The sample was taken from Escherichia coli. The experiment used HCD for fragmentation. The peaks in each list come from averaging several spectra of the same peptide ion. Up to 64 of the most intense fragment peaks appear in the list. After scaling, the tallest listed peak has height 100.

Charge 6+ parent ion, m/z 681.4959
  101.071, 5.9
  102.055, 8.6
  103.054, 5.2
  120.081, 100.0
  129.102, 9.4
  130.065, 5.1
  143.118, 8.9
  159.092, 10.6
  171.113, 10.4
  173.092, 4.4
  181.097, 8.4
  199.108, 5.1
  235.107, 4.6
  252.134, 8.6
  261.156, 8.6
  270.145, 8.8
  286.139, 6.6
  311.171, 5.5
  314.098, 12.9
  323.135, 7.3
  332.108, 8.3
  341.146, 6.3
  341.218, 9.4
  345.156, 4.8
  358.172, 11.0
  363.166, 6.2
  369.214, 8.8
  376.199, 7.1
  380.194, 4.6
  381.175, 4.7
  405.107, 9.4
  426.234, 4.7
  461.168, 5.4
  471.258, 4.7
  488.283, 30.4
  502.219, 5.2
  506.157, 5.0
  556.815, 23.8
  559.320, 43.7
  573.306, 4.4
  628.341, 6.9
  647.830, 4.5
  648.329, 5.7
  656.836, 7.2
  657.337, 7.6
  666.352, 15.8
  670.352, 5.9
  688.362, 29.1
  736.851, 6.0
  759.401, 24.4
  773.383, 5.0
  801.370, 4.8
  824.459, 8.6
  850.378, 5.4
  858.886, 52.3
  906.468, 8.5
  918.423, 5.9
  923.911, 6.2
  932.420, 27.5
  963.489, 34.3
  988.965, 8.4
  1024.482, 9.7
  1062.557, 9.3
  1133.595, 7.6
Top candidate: AADNKKPVNSWTC[Carbamidomethyl]EDFLAVDESFQPTAVGFAEALNNK, secure
Mods: carbamidomethylation on C13
Monoisotopic mass: 4082.9320 Da
Matched intensity: 88%
Bonds covered: 19 of 36
Source protein: Acid stress chaperone HdeA (hdeA, P0AES9)
Protein positions: 27-63
Organism: Escherichia coli
Interpreted peaks:
- imm. F, 120.081
- b15^2+, 858.886
- y5, 559.320
- y9, 963.489
- y4, 488.283
- y6, 688.362
- b16^2+, 932.420
- y7, 759.401
- y13^2+, 666.352
- internal DES-H2O, 314.098
- y3-NH3, 358.172
- imm. W, 159.092
- internal AV, 171.113
- b18^2+, 1024.482
- y1-H2O, 129.102
- internal C[Carbamidomethyl]ED, 405.107
- y10, 1062.557
- internal AV-CO, 143.118
- internal PTAV, 369.214
- internal PTA, 270.145
- imm. E, 102.055
- b8, 824.459
- internal PTA-H2O, 252.134
- y2, 261.156
- y8, 906.468
- internal PT-H2O, 181.097
- b17^2+, 988.965
- internal DES, 332.108
- y11, 1133.595
- b12^2+ iso1, 657.337
- b12^2+, 656.836
- b6, 628.341
- internal AVD, 286.139
- internal SFQ, 363.166
- b16-NH3^2+, 923.911
- b13^2+, 736.851
- y6-H2O, 670.352
- b24^3+, 918.423
- imm. Q, 101.071
- b12-NH3^2+, 648.329
- internal PVN, 311.171
- b15-NH3^2+, 850.378
- internal PT, 199.108
- internal TC[Carbamidomethyl]ED, 506.157
- b14^2+, 801.370
- internal SFQ-H2O, 345.156
- internal PTAVG, 426.234
- y4-NH3, 471.258
- internal SF, 235.107
- b12-H2O^2+, 647.830
- internal PTAVGF, 573.306
- internal TA, 173.092